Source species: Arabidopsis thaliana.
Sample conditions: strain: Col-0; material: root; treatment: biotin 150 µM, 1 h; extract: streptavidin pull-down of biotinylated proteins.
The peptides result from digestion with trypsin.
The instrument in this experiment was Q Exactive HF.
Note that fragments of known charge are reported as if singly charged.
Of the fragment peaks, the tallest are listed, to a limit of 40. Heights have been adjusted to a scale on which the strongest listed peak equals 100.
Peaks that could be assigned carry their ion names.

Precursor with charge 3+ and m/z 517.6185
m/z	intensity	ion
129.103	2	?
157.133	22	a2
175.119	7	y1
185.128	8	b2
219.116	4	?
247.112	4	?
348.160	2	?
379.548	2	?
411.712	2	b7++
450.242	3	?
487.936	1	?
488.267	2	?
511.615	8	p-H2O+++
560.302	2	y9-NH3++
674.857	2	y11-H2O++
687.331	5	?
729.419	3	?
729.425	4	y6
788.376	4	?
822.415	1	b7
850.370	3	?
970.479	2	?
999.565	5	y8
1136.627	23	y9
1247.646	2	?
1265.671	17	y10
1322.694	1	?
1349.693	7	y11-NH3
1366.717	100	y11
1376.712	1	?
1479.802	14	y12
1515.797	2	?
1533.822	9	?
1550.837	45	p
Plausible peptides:
1. ALTEHRNPDTLKR: 99%
PTMs: none; Chemical formula: C65H111N23O21; Calculated monoisotopic mass: 1549.8325 Da; Precursor error: +0.8 ppm; Observed mass: 1549.834 Da; Residues the ladder does not order: R6-N7, P8-K12